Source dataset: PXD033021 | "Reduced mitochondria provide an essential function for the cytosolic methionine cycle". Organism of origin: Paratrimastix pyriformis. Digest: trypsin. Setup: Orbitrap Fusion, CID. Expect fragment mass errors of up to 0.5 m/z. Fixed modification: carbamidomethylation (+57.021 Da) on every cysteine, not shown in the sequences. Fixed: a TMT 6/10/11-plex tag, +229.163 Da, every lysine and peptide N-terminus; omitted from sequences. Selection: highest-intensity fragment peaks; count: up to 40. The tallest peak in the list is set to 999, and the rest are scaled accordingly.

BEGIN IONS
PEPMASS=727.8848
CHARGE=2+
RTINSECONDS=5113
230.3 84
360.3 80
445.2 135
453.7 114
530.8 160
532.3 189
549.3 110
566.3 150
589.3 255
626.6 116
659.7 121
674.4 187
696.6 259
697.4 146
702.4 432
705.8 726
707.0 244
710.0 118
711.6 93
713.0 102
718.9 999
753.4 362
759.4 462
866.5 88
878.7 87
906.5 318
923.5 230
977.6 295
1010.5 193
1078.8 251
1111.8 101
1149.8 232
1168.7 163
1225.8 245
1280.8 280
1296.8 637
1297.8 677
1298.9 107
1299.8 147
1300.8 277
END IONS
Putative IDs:
- GGTSGIGFATAMR 0.99
Chemical formula: C59[13C]4H104N17[15N]O19S; Calculated monoisotopic mass: 1453.7550 Da; Mass error: +0.0 ppm; Bond coverage: 12 of 12; Species: Paratrimastix pyriformis; Neutral mass: 1453.755 Da; Cleavage: one end was not made by the enzyme; Stretches of unproven order: none
Fragment assignments:
mz,ion
718.9,precursor-H2O^2
759.4,b7
702.4,b6
753.4,y7
906.5,b8
977.6,b9
1280.8,b12
696.6,y6
589.3,b5
1078.8,b10
1149.8,b11
923.5,y9
1010.5,y10
532.3,b4
674.4,a6
1168.7,y12
445.2,b3
549.3,y5
1111.8,y11
866.5,y8
360.3,y3-NH3